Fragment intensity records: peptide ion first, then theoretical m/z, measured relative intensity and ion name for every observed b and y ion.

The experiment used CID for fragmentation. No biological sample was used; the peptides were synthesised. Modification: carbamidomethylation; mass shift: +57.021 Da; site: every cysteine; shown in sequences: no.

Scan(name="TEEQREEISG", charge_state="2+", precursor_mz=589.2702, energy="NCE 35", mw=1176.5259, peaks=[(231.0975, 9, "b2"), (276.1554, 7, "y3"), (360.1401, 4, "b3"), (387.1748, 4, "b6++"), (405.1980, 3, "y4"), (409.7038, 2, "y7++"), (451.6961, 25, "b7++"), (474.2251, 11, "y8++"), (488.1987, 25, "b4"), (508.2382, 94, "b8++"), (534.2406, 20, "y5"), (538.7463, 5, "y9++"), (551.7542, 85, "b9++"), (644.2998, 4, "b5"), (690.3417, 7, "y6"), (773.3424, 12, "b6"), (818.4003, 7, "y7"), (902.3850, 38, "b7"), (947.4429, 24, "y8"), (1015.4691, 100, "b8")])

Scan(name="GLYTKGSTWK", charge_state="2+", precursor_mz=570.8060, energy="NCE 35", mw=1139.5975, peaks=[(171.1128, 4, "b2"), (289.6503, 1, "y5++"), (333.1921, 7, "y2"), (334.1761, 8, "b3"), (354.1898, 4, "b7++"), (404.7136, 7, "b8++"), (434.2398, 4, "y3"), (435.2238, 13, "b4"), (485.7533, 100, "y8++"), (521.2719, 15, "y4"), (542.2953, 8, "y9++"), (578.2933, 39, "y5"), (620.3402, 3, "b6"), (706.3882, 32, "y6"), (707.3723, 10, "b7"), (807.4359, 49, "y7"), (808.4199, 18, "b8"), (970.4993, 26, "y8"), (994.4993, 8, "b9")])

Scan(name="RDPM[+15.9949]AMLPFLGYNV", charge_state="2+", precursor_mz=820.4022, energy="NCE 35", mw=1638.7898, peaks=[(232.1292, 1, "y2"), (272.1353, 3, "b2"), (395.1925, 4, "y3"), (452.2140, 6, "y4"), (516.2235, 3, "b4"), (565.2980, 10, "y5"), (587.2606, 7, "b5"), (594.7988, 7, "b10++"), (623.3096, 11, "b11++"), (704.8412, 24, "b12++"), (712.3665, 6, "y6"), (718.3011, 31, "b6"), (761.8627, 49, "b13++"), (809.4192, 51, "y7"), (831.3851, 100, "b7"), (922.5033, 31, "y8"), (928.4379, 2, "b8"), (1053.5438, 4, "y9"), (1075.5063, 25, "b9"), (1124.5809, 4, "y10"), (1188.5905, 40, "b10"), (1245.6118, 9, "b11"), (1368.6691, 4, "y12"), (1408.6752, 21, "b12")])

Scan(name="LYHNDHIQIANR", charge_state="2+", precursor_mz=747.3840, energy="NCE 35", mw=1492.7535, peaks=[(289.1619, 2, "y2"), (360.1990, 10, "y3"), (414.2136, 10, "b3"), (473.2831, 11, "y4"), (528.2565, 4, "b4"), (540.7809, 6, "y9++"), (601.3416, 25, "y5"), (609.3104, 100, "y10++"), (643.2834, 18, "b5"), (690.8420, 13, "y11++"), (714.4257, 15, "y6"), (780.3423, 10, "b6"), (851.4846, 39, "y7"), (893.4265, 16, "b7"), (966.5115, 21, "y8"), (1021.4850, 10, "b8"), (1080.5544, 35, "y9"), (1134.5691, 14, "b9"), (1205.6062, 4, "b10"), (1217.6134, 4, "y10"), (1319.6492, 5, "b11")])

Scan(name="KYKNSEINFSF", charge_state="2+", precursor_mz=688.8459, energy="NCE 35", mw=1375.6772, peaks=[(253.1183, 23, "y2"), (292.1656, 14, "b2"), (311.1714, 3, "b5++"), (375.6927, 4, "b6++"), (400.1867, 13, "y3"), (420.2605, 10, "b3"), (432.2347, 3, "b7++"), (489.2562, 11, "b8++"), (514.2296, 13, "y4"), (534.3035, 6, "b4"), (562.7904, 54, "b9++"), (606.3064, 100, "b10++"), (621.3355, 11, "b5"), (624.7984, 3, "y10++"), (627.3137, 10, "y5"), (750.3781, 31, "b6"), (756.3563, 2, "y6"), (843.3883, 3, "y7"), (863.4622, 85, "b7"), (957.4312, 5, "y8"), (977.5051, 56, "b8"), (1085.5262, 15, "y9"), (1124.5735, 35, "b9"), (1211.6055, 4, "b10"), (1248.5895, 28, "y10")])

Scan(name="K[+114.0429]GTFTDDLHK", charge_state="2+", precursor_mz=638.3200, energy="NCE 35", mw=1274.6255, peaks=[(284.1717, 20, "y2"), (300.1666, 100, "b2"), (314.1585, 2, "y5++"), (364.6823, 6, "y6++"), (397.2558, 68, "y3"), (401.2143, 40, "b3"), (438.2165, 1, "y7++"), (440.1958, 3, "b7++"), (488.7404, 4, "y8++"), (496.7378, 3, "b8++"), (512.2827, 89, "y4"), (517.2511, 13, "y9++"), (548.2827, 48, "b4"), (565.2673, 85, "b9++"), (627.3097, 33, "y5"), (649.3304, 10, "b5"), (728.3574, 82, "y6"), (764.3574, 58, "b6"), (875.4258, 99, "y7"), (879.3843, 87, "b7"), (976.4734, 87, "y8"), (992.4683, 54, "b8"), (1033.4949, 35, "y9"), (1129.5272, 61, "b9")])

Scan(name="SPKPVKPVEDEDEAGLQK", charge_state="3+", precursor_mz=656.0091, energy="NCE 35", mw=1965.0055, peaks=[(258.6606, 3, "y5++"), (275.1714, 2, "y2"), (313.1870, 6, "b3"), (323.1819, 1, "y6++"), (367.7316, 2, "b7++"), (388.2554, 2, "y3"), (410.2398, 2, "b4"), (417.2658, 6, "b8++"), (445.2769, 7, "y4"), (481.7871, 7, "b9++"), (502.7302, 2, "y9++"), (509.3082, 10, "b5"), (516.3140, 13, "y5"), (539.3006, 17, "b10++"), (567.2515, 4, "y10++"), (603.8219, 5, "b11++"), (616.7857, 2, "y11++"), (637.4032, 37, "b6"), (645.3566, 16, "y6"), (661.3353, 2, "b12++"), (665.3121, 5, "y12++"), (725.8566, 9, "b13++"), (729.3596, 13, "y13++"), (734.4559, 2, "b7"), (760.3835, 17, "y7"), (761.3752, 10, "b14++"), (778.8937, 2, "y14++"), (789.8859, 11, "b15++"), (827.4202, 100, "y15++"), (833.5244, 4, "b8"), (846.4280, 15, "b16++"), (889.4261, 16, "y8"), (891.4677, 17, "y16++"), (910.4573, 17, "b17++"), (939.9940, 2, "y17++"), (962.5670, 3, "b9"), (1004.4531, 16, "y9"), (1077.5939, 1, "b10"), (1133.4957, 13, "y10"), (1232.5641, 2, "y11"), (1329.6168, 15, "y12")])

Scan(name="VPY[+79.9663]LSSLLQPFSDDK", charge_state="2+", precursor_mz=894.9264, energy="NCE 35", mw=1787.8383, peaks=[(262.1397, 2, "y2"), (377.1667, 2, "y3"), (440.1581, 7, "b3"), (464.1987, 5, "y4"), (553.2422, 9, "b4"), (611.2672, 3, "y5"), (640.2742, 4, "b5"), (708.3199, 100, "y6"), (727.3062, 2, "b6"), (796.8658, 1, "y13++"), (836.3785, 17, "y7"), (840.3903, 10, "b7"), (845.3922, 38, "y14++"), (949.4625, 23, "y8"), (953.4744, 14, "b8"), (1062.5466, 8, "y9"), (1081.5330, 53, "b9"), (1149.5786, 11, "y10"), (1236.6107, 18, "y11"), (1325.6542, 3, "b11"), (1349.6947, 8, "y12"), (1527.7131, 6, "b13"), (1592.7244, 4, "y13"), (1642.7400, 3, "b14")])

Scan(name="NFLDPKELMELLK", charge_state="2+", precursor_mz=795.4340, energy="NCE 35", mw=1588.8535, peaks=[(373.2809, 2, "y3"), (502.3235, 2, "y4"), (550.8228, 1, "y9++"), (608.3363, 100, "y10++"), (633.3640, 3, "y5"), (665.8392, 33, "b11++"), (715.3774, 1, "b6"), (722.3812, 2, "b12++"), (738.4125, 7, "y12++"), (746.4481, 3, "y6"), (844.4199, 1, "b7"), (875.4907, 4, "y7"), (957.5040, 2, "b8"), (1088.5444, 1, "b9"), (1215.6653, 4, "y10"), (1217.5870, 1, "b10"), (1330.6711, 3, "b11"), (1443.7552, 2, "b12")])